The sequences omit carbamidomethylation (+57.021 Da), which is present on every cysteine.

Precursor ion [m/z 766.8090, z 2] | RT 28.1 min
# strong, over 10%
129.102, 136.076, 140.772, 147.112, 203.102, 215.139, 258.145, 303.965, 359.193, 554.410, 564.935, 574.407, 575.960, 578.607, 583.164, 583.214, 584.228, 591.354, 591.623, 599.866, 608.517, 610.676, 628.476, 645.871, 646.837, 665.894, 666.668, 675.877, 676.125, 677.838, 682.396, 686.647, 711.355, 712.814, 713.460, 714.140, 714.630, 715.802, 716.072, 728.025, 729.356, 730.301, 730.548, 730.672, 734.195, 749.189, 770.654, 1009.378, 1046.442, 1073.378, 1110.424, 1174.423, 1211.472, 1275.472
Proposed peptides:
  SGLTTDDDAM(+15.99)SEM(+15.99)K (0.90)
Modifications: oxidation on M10 and oxidation on M13; Mass error: +1.1 ppm; Bond coverage: 5 of 13; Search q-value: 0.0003; Source protein: E3 ubiquitin-protein ligase PDZRN3 (Pdzrn3, Q69ZS0); Order not shown by the fragments: S1-L3, D6-S11, E12-M13
Fragment ions:
ion	m/z
y1	147.112
y9	1073.378
y10	1174.423
y11	1275.472
b3	258.145
b4	359.193
b11	1110.424
y1-H2O	129.102
y9-CH4SO	1009.378
y11-CH4SO	1211.472

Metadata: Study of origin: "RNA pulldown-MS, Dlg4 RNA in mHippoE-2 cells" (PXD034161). organism=Mus musculus. Conditions of this sample: strain: mHippoE-2; material: hippocampal cell line lysate; extract: RNA pulldown, streptavidin-agarose, biotin elution. The protease used was trypsin. The instrument used was Q Exactive HF.